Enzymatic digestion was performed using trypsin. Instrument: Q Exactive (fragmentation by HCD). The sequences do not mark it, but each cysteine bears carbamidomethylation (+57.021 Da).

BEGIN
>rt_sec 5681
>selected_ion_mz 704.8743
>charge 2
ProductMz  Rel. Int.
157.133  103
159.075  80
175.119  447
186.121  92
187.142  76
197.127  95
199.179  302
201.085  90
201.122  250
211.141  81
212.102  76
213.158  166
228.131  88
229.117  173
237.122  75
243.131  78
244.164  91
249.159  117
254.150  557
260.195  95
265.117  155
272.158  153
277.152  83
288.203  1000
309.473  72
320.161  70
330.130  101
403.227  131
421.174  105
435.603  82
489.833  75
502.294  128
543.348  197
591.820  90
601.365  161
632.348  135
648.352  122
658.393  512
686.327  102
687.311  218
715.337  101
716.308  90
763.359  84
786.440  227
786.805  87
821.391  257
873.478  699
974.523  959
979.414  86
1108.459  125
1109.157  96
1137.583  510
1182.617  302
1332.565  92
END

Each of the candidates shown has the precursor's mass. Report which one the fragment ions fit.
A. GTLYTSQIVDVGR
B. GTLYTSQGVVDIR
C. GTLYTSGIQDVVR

Option B. Looking at matched b and y ions, we get 8 for A, 12 for B and 7 for C.

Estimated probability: 99%
Annotation: 159.08 [b2] | 175.12 [y1] | 201.12 [internal DI-CO] | 229.12 [internal DI] | 237.12 [internal YT-CO] | 244.16 [a3] | 249.16 [internal LY-CO] | 254.15 [b3-H2O] | 265.12 [internal YT] | 272.16 [b3] | 277.15 [internal LY] | 288.20 [y2] | 403.23 [y3] | 502.29 [y4] | 601.37 [y5] | 658.39 [y6] | 786.44 [y7] | 873.48 [y8] | 974.52 [y9] | 1137.58 [y10]